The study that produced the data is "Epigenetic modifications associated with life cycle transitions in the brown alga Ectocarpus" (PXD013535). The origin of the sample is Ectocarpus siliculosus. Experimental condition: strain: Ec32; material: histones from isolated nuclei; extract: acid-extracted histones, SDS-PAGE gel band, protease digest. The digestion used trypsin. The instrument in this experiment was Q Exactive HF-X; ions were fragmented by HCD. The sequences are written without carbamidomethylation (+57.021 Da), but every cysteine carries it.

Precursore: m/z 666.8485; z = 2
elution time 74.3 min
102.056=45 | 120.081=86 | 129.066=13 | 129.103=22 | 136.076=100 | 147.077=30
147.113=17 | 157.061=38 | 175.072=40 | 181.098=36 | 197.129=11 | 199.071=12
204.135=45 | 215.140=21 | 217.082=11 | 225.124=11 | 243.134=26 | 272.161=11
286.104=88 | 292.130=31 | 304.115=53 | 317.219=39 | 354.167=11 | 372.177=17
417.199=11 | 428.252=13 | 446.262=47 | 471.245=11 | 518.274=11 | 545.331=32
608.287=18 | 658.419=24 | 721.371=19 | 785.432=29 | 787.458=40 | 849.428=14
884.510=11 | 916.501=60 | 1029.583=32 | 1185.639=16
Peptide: SSELEELVELGK
Posterior probability: 99%
Modifications: none | Formula: C57H97N13O23 | Calculated monoisotopic mass: 1331.6820 Da | Error: +0.3 ppm | Matched intensity: 66% | Backbone bonds with an ion: 10 of 11 | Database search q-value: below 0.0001 | Measured neutral mass: 1331.682 Da | Stretches of unproven order: none
Fragment assignments:
b3-H2O: 286.104
y8: 916.501
b3: 304.115
y4: 446.262
imm E: 102.056
y2: 204.135
b2: 175.072
y7: 787.458
y3: 317.219
b2-H2O: 157.061
y5: 545.331
y9: 1029.583
a2: 147.077
EL internal: 243.134
y6: 658.419
y1-H2O: 129.103
EL-CO internal: 215.140
ELE internal: 372.177
y1: 147.113
y4-H2O: 428.252
SE-H2O internal: 199.071
EL-H2O internal: 225.124
SE internal: 217.082
b4: 417.199
ELE-H2O internal: 354.167
EELV internal: 471.245